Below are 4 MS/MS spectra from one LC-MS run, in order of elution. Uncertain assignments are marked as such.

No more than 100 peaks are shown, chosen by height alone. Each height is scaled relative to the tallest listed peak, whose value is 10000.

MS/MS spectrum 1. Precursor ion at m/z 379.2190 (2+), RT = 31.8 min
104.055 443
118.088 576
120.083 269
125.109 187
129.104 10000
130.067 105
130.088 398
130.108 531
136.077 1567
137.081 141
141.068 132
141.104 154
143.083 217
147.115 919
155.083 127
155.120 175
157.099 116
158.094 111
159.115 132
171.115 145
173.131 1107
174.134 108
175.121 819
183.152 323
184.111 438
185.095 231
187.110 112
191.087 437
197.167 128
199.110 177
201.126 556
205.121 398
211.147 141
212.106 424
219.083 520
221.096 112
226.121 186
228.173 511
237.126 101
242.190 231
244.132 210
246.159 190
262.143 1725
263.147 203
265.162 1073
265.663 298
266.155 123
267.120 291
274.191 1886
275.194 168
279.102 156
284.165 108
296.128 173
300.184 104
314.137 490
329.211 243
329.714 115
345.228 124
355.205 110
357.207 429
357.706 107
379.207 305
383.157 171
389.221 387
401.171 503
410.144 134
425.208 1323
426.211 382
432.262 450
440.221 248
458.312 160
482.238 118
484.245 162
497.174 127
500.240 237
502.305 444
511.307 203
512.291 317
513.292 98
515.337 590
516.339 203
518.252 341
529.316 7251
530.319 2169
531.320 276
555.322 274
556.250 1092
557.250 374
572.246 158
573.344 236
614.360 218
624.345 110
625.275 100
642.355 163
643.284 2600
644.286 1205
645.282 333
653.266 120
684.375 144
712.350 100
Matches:
1. TT(-18.01)ALDVR (0.20)
2. T(-18.01)TALDVR (0.20)
The peaks do not settle the modification site.
Peak labels under the best match: 175.121 [y1 +R], 274.191 [y2 +V], 389.221 [y3 +D], 502.305 [y4 +L], 573.344 [y5 +A], 185.095 [b2 +TT(-18.01)], 484.245 [b5 +ALD], 158.094 [y1-NH3], 157.099 [a2], 275.194 [y2+i]

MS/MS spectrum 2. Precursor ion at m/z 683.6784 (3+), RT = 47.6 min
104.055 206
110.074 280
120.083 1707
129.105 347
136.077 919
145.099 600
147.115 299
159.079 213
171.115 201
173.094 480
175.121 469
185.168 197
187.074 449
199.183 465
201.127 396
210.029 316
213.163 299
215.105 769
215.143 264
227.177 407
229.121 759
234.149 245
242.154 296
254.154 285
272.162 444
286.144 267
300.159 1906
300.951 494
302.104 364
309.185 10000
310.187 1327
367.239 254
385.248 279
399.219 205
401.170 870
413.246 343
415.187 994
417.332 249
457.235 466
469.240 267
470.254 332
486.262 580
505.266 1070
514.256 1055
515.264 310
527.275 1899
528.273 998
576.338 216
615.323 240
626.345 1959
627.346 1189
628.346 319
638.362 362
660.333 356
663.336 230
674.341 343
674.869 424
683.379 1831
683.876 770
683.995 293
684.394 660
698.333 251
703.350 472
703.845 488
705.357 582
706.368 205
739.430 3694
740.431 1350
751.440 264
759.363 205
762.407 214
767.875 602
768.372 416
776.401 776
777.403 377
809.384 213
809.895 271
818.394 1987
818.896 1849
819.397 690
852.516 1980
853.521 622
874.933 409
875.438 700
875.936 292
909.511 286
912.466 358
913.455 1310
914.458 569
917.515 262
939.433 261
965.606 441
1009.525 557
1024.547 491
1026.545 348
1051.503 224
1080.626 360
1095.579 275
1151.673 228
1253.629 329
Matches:
1. ADLLTESEYIHATEVSNR via the M+1 peak (0.99)
Order not fixed by the main ion series: A1-D2, S7-Y9, T13-N17
Peak labels: 175.121 [y1 +R], 705.357 [y6], 776.401 [y7 +A], 913.455 [y8 +H], 457.235 [y8^2], 1026.545 [y9 +I], 703.350 [y12^2 +SEY], 767.875 [y13^2 +E], 818.394 [y14^2 +T], 874.933 [y15^2 +L], 187.074 [b2 +AD], 300.159 [b3 +L], 413.246 [b4 +L], 759.363 [y7-NH3], 1009.525 [y9-NH3], 505.266 [y9-NH3^2], 809.384 [y14-H2O^2], 809.895 [y14-NH3^2], 663.336 [b12-H2O^2], 159.079 [a2], 272.162 [a3], 385.248 [a4], 110.074 [Imm-H], 136.077 [Imm-Y], 768.372 [y13^2+i], 777.403 [y7+i], 818.896 [y14^2+i], 819.397 [y14^2+2i], 875.438 [y15^2+i], 875.936 [y15^2+2i], 914.458 [y8+i]

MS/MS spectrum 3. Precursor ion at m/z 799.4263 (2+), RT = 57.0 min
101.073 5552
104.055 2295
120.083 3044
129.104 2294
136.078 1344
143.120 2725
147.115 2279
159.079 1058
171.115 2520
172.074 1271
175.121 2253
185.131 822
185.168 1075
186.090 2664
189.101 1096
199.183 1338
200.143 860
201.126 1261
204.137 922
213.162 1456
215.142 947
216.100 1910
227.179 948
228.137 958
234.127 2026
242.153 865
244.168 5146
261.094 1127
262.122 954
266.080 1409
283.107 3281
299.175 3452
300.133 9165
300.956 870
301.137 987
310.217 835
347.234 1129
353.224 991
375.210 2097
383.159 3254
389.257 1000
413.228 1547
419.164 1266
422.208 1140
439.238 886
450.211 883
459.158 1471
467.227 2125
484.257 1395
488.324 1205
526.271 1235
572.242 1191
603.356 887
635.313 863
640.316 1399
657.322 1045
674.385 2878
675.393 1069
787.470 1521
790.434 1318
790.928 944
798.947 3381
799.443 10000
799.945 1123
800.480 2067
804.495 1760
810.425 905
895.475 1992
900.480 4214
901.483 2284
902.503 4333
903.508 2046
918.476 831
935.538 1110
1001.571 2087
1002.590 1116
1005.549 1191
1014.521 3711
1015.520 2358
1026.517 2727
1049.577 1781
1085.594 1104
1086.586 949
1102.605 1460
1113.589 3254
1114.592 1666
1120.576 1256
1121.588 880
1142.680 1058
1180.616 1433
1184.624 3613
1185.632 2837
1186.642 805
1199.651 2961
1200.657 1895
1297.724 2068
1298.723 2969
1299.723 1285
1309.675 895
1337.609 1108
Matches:
1. NGQLAVNPEWLMPK via the M+1 peak (0.99)
Order not fixed by the main ion series: N1-G2, P8-E9, W10-L11
Peak labels: 147.115 [y1 +K], 244.168 [y2 +P], 375.210 [y3 +M], 674.385 [y5 +WL], 900.480 [y7 +PE], 1014.521 [y8 +N], 1113.589 [y9 +V], 1184.624 [y10 +A], 1297.724 [y11 +L], 172.074 [b2 +NG], 300.133 [b3 +Q], 484.257 [b5 +LA], 129.104 [y1-H2O], 283.107 [b3-NH3], 467.227 [b5-NH3], 299.175 [GQL internal], 526.271 [PEWL internal], 101.073 [Imm-Q], 104.055 [Imm-M], 301.137 [b3+i], 675.393 [y5+i], 901.483 [y7+i], 1015.520 [y8+i], 1114.592 [y9+i], 1185.632 [y10+i], 1186.642 [y10+2i], 1298.723 [y11+i], 1299.723 [y11+2i]

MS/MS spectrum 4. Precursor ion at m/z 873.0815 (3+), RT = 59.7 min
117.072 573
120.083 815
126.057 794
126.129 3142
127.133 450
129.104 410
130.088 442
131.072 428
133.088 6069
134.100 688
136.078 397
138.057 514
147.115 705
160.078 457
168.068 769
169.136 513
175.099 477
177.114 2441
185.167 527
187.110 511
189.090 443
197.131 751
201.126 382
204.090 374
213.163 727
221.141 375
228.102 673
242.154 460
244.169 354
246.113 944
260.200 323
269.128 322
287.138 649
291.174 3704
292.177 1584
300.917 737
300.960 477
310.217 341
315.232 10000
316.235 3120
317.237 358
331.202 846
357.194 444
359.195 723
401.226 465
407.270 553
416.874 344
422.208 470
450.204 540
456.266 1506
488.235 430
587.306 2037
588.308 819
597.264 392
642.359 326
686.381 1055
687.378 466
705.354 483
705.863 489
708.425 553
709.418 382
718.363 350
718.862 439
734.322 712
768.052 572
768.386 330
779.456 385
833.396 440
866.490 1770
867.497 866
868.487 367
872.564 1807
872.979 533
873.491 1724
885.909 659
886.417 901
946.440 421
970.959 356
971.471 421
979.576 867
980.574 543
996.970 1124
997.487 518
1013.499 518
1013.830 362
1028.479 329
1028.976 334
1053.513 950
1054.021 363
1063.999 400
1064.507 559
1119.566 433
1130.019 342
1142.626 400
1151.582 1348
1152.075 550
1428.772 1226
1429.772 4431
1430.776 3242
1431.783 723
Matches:
1. TSGLMADGIFATDDLFQVHSDM(+15.99)TK via the M+1 peak (0.90)
Order not fixed by the main ion series: T1-S2, G8-I9, F10-Q17, S20-T23
Peak labels: 147.115 [y1 +K], 597.264 [y5], 734.322 [y6 +H], 833.396 [y7 +V], 885.909 [y15^2], 970.959 [y17^2 +GI], 1028.479 [y18^2 +D], 1063.999 [y19^2 +A], 189.090 [b2 +TS], 246.113 [b3 +G], 359.195 [b4 +L], 129.104 [y1-H2O], 130.088 [y1-NH3], 228.102 [b3-H2O], 331.202 [a4], 120.083 [Imm-F], 886.417 [y15^2+i], 1028.976 [y18^2+i], 1064.507 [y19^2+i]

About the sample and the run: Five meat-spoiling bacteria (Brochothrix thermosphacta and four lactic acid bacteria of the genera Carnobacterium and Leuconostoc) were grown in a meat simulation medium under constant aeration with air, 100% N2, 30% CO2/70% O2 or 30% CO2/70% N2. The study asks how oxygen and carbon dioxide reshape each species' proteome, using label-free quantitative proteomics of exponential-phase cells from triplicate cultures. Cells lysed in 8 M urea by bead beating, reduced (DTT), alkylated (chloroacetamide), trypsin digested, desalted; nanoLC C18 50 min gradient on Q Exactive HF-X, DDA, HCD, positive mode, label-free quantification. Proteolysis was carried out with trypsin. Note that the data were acquired on Q Exactive HF-X with HCD fragmentation.